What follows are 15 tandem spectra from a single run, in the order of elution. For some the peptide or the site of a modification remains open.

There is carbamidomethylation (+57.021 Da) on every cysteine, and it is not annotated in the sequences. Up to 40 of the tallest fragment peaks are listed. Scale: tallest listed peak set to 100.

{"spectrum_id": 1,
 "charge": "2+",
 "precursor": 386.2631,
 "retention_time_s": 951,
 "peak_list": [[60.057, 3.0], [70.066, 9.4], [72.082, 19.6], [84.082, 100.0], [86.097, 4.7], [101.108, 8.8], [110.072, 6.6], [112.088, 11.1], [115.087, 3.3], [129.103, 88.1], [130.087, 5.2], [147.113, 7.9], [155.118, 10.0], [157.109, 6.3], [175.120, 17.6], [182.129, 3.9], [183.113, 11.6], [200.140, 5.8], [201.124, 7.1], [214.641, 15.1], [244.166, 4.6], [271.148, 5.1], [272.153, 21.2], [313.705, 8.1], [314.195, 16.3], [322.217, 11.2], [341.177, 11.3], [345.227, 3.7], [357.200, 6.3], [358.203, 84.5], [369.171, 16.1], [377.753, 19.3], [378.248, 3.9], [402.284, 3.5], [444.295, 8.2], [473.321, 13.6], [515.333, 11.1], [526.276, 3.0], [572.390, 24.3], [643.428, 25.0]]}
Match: KAVAVRK
ID confidence: strong, 95%
Next best: -
Order not shown by the fragments: V5-R6
Fragment assignments:
imm V: 72.082
imm K-NH3: 84.082
a1+: 101.108
imm R-NH3: 112.088
y1-H2O+: 129.103
y1-NH3+: 130.087
y1+: 147.113
b2-H2O+: 182.129
b2-NH3+: 183.113
b2+: 200.140
y6-NH3++: 313.705
y6++: 322.217
p-NH3++: 377.753
y3+: 402.284
y4+: 473.321
y5+: 572.390
y6+: 643.428

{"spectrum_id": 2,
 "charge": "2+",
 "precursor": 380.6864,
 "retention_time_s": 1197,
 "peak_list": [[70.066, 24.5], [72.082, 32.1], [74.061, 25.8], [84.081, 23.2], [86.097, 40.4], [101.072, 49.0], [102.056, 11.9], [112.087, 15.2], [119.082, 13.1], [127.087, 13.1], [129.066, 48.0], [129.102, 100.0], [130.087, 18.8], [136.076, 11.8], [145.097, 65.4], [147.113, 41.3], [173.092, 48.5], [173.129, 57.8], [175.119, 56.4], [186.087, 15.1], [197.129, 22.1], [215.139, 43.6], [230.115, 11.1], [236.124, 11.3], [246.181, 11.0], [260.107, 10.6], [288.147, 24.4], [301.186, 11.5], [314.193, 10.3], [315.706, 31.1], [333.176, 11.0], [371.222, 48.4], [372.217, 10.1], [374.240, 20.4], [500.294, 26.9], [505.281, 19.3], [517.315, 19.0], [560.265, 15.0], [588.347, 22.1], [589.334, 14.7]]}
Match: AGGPAEMK
ID confidence: very weak, 30%
Next best: -
Fragment assignments:
imm P: 70.066
imm K-NH3: 84.081
a2+: 101.072
imm E: 102.056
b2+: 129.066
y1-H2O+: 129.102
y1-NH3+: 130.087
y1+: 147.113
b3+: 186.087
y5++: 288.147

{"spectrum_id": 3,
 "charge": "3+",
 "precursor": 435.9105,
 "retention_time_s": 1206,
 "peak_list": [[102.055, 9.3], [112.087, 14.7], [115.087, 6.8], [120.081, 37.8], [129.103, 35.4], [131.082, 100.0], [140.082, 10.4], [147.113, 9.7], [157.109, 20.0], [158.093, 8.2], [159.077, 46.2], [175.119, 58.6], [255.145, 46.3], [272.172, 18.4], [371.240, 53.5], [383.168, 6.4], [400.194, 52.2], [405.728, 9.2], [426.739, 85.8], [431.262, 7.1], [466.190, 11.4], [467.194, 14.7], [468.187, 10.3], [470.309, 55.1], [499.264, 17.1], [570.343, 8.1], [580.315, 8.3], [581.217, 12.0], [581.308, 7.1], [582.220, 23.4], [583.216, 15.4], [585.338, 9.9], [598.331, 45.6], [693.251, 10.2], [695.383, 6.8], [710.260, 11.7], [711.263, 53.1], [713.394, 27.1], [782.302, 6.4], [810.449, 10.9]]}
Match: FKDKEVQGVQK
ID confidence: weak, 50%
Next best: -
Fragment assignments:
imm E: 102.055
imm F: 120.081
y1-H2O+: 129.103
y1+: 147.113
y4+: 431.262
b10++: 580.315

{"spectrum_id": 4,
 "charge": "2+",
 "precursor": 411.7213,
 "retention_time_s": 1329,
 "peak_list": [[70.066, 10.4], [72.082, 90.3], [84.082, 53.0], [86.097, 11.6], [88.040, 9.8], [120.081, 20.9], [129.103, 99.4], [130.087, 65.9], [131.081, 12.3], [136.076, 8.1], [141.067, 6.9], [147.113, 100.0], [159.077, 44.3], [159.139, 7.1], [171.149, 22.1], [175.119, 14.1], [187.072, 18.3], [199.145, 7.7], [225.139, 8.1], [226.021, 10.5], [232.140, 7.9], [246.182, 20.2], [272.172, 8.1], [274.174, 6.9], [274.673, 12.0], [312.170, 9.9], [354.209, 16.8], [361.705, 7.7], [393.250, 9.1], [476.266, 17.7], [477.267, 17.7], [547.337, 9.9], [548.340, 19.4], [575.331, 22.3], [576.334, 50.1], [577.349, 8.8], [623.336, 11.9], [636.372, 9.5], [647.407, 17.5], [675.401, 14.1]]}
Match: DADKFVK
ID confidence: moderate, 80%
Next best: -
Fragment assignments:
imm V: 72.082
imm K-NH3: 84.082
a1+: 88.040
imm F: 120.081
y1-H2O+: 129.103
y1-NH3+: 130.087
y1+: 147.113
a2+: 159.077
b2+: 187.072
y2+: 246.182
y6++: 354.209
y3+: 393.250
y5+: 636.372

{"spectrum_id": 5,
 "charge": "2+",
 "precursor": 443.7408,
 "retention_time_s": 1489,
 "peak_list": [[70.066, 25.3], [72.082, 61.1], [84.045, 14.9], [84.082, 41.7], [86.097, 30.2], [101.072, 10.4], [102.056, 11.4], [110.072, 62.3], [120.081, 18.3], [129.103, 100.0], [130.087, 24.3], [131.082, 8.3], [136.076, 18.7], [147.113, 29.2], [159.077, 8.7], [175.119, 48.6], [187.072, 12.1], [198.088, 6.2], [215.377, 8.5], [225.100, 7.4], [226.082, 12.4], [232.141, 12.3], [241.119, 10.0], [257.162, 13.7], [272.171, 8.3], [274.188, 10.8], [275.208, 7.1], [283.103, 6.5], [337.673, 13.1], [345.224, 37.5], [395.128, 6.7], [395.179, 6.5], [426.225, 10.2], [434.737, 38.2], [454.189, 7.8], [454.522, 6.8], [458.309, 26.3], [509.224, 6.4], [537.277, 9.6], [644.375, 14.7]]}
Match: QNGEIAVR
ID confidence: very strong, 99%
Next best: -
From protein: Soluble pyridine nucleotide transhydrogenase (Esi_0014_0002, D8LER9); Residues: 51-58; Species: Ectocarpus siliculosus; Order not shown by the fragments: Q1-N2, G3-E4
Fragment assignments:
imm V: 72.082
imm E-H2O: 84.045
imm L/I: 86.097
a1+: 101.072
imm E: 102.056
y1+: 175.119
b2-H2O+: 225.100
b2-NH3+: 226.082
y2-NH3+: 257.162
y2+: 274.188
b3-NH3+: 283.103
y3+: 345.224
p-H2O++: 434.737
y4+: 458.309
y6+: 644.375

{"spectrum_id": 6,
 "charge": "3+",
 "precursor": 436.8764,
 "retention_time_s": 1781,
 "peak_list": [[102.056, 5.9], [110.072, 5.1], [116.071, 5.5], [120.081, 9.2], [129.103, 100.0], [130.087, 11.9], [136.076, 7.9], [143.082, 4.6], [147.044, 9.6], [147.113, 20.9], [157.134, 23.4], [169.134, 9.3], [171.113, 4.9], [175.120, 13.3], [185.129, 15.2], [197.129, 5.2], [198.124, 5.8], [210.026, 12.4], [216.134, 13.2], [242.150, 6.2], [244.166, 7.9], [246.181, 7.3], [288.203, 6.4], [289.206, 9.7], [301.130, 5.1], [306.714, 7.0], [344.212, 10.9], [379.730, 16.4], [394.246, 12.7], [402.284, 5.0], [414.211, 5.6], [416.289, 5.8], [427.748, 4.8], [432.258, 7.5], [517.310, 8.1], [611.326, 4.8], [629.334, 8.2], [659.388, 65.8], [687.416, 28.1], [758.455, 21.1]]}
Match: unidentified

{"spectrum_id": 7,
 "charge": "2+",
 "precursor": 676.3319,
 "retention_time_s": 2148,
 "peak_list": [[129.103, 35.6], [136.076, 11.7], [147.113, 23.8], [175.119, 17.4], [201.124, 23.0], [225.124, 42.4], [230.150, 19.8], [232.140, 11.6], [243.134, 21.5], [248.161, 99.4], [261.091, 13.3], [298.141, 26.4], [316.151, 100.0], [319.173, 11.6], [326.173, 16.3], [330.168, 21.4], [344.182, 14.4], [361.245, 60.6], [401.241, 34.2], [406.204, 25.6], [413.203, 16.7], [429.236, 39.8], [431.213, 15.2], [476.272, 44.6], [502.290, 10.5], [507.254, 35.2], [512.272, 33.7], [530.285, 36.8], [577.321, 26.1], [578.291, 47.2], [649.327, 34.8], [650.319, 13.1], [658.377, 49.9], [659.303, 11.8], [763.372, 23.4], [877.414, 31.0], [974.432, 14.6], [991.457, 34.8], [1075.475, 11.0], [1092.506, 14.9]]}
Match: unidentified

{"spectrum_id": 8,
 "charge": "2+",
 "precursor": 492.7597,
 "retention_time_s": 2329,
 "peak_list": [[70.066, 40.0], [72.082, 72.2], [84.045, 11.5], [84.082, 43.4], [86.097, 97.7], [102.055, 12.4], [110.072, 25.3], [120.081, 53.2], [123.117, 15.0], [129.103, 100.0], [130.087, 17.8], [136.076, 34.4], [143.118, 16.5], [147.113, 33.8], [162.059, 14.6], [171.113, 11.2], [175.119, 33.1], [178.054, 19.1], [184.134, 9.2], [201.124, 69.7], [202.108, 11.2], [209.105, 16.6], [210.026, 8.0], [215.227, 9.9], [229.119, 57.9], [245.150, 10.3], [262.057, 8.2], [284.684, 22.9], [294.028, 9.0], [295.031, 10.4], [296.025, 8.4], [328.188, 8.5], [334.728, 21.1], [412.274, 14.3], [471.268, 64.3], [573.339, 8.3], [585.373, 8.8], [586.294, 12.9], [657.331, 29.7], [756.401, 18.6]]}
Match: DLVADPARQ
ID confidence: moderate, 75%
Next best: -
Fragment assignments:
imm P: 70.066
imm V: 72.082
imm Q-NH3: 84.045
imm L/I: 86.097
internal-VA-CO: 143.118
internal-VA: 171.113
a2+: 201.124
b2+: 229.119
b3+: 328.188
y4+: 471.268
y5+: 586.294
y6+: 657.331
y7+: 756.401

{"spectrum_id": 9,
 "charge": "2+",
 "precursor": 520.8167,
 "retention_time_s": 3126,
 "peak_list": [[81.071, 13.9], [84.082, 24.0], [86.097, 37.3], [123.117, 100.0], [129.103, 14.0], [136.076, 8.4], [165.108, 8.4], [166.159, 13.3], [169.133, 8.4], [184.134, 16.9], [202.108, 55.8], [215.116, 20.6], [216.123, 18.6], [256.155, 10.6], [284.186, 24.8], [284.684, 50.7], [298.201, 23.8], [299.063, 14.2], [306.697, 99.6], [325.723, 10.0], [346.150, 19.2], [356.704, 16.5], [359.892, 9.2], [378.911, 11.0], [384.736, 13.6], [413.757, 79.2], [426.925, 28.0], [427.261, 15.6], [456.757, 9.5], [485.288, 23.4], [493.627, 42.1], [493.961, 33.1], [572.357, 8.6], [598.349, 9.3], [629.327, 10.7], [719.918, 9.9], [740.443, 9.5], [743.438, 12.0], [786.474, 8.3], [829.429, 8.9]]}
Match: no reliable match

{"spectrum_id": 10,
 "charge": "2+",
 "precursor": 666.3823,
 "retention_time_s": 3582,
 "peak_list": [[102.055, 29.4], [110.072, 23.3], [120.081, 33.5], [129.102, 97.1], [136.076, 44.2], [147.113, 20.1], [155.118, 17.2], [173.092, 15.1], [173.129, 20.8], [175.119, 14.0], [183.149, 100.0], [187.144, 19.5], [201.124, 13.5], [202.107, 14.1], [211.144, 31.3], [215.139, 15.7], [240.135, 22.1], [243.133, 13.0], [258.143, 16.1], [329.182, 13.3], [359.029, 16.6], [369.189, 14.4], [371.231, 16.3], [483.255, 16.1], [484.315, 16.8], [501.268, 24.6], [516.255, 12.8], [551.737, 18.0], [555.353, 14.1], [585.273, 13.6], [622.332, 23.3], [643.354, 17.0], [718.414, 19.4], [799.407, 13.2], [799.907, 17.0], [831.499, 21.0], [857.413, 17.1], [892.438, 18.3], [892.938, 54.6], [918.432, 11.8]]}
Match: KEDKIEIKGSGK
ID confidence: weak, 55%
Next best: -
Fragment assignments:
imm E: 102.055
y1-H2O+: 129.102
y1+: 147.113
b2-H2O+: 240.135
b2+: 258.143
b4-H2O+: 483.255
b4+: 501.268
y7+: 718.414
y8+: 831.499

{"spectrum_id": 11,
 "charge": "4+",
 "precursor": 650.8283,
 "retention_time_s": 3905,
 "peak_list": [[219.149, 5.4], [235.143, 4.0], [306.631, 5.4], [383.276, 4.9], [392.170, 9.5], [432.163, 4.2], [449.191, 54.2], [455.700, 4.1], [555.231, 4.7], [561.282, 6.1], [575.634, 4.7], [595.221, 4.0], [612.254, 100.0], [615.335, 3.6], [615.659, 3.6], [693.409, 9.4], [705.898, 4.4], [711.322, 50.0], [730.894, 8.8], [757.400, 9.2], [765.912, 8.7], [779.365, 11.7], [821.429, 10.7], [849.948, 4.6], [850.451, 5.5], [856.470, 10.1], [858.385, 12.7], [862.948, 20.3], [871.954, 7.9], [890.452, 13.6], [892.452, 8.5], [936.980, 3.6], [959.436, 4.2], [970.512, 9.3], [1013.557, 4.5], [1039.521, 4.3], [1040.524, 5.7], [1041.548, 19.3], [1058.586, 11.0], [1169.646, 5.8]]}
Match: no reliable match

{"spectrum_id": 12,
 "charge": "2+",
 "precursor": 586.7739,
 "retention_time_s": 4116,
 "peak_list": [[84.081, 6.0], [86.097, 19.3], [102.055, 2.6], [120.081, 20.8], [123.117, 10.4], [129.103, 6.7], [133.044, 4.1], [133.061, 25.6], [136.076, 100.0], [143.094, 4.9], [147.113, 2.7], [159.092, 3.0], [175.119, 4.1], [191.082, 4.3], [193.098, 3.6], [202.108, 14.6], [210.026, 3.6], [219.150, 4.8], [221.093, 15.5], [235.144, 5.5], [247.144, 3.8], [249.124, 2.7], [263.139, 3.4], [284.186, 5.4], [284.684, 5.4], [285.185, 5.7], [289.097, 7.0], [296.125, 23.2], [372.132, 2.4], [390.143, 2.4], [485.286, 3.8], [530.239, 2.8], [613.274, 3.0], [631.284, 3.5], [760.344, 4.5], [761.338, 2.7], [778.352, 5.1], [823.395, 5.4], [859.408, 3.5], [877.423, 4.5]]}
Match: not identified

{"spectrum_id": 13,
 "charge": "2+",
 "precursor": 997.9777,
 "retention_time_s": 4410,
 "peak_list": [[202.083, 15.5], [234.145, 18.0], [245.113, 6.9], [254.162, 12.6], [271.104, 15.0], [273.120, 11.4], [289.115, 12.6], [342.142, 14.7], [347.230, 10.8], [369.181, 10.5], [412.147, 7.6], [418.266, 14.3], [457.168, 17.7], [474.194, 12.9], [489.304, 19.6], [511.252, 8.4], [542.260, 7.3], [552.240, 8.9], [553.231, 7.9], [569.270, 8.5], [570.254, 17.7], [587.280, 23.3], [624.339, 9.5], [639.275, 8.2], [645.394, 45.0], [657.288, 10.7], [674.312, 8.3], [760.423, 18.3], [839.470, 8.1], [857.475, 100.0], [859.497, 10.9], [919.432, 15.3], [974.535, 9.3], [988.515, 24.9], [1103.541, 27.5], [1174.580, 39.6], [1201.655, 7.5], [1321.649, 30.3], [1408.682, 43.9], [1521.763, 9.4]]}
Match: unidentified

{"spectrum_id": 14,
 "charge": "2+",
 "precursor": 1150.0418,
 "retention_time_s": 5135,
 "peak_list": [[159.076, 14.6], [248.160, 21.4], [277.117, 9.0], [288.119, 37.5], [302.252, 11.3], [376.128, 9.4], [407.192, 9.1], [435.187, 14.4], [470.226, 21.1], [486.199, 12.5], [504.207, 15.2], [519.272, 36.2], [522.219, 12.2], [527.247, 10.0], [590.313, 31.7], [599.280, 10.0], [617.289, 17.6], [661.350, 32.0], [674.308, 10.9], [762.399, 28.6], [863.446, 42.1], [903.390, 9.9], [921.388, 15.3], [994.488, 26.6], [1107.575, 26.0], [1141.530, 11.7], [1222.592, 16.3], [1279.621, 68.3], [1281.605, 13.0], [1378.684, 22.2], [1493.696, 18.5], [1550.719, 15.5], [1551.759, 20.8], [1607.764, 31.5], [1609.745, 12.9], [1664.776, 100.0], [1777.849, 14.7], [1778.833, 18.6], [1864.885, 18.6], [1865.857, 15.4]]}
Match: TGEFSLGGGDVGDLMTTAAGDVTK
ID confidence: very strong, 99%
Next best: -
From protein: NAD(P)-binding domain-containing protein (Esi_0444_0006, D7G1A3); Residues: 94-117; Species: Ectocarpus siliculosus; Order not shown by the fragments: T1-G2, G20-V22, T23-K24
Fragment assignments:
b2+: 159.076
y2+: 248.160
internal-EF: 277.117
b3+: 288.119
a4+: 407.192
b4+: 435.187
b5-H2O+: 504.207
y5+: 519.272
b5+: 522.219
y6+: 590.313
b6-H2O+: 617.289
y7+: 661.350
b7-H2O+: 674.308
y8+: 762.399
y9+: 863.446
b10-H2O+: 903.390
b10+: 921.388
y10+: 994.488
y11+: 1107.575
p-NH3++: 1141.530
y12+: 1222.592
y13+: 1279.621
y14+: 1378.684
y15+: 1493.696
y16+: 1550.719
y17+: 1607.764
y18+: 1664.776
y19+: 1777.849
y20+: 1864.885

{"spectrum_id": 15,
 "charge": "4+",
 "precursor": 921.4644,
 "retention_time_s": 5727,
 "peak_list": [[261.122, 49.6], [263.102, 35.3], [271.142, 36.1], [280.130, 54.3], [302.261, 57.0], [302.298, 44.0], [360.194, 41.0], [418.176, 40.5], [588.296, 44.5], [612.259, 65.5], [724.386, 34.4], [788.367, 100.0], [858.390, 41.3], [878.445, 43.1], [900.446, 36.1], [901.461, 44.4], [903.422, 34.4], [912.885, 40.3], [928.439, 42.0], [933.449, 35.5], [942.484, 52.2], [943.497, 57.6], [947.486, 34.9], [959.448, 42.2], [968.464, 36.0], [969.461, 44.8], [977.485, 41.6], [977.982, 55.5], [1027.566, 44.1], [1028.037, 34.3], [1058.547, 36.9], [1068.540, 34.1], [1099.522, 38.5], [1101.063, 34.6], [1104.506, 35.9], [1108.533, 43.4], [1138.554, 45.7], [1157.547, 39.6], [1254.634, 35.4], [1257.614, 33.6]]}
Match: AAQM[+15.9949]GILGLM[+15.9949]VHEQINNTPYVINEILGSHVQFN
ID confidence: strong, 90%
Next best: -
From protein: Light harvesting complex protein (LHCP24, D7FIR0); Residues: 190-222; Species: Ectocarpus siliculosus; Order not shown by the fragments: A1-Q3, G5-H12, E13-T18, P19-I22, N23-I25, G27-Q31, F32-N33
Fragment assignments:
y2-NH3+: 263.102
b3+: 271.142
y2+: 280.130
internal-LM[+15.9949]V: 360.194
b4+: 418.176
y7+: 788.367
y8+: 901.461
b18-H2O++: 968.464
b18++: 977.485
b18++ isotope: 977.982
b12+: 1254.634
y11+: 1257.614

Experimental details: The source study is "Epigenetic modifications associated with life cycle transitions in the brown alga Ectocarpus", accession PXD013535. Sample organism: Ectocarpus siliculosus. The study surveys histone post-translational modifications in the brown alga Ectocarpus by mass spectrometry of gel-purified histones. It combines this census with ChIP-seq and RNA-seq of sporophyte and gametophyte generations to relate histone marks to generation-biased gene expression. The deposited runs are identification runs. Peptides were generated by digestion with trypsin. Instrument and fragmentation method: Q Exactive HF-X, HCD.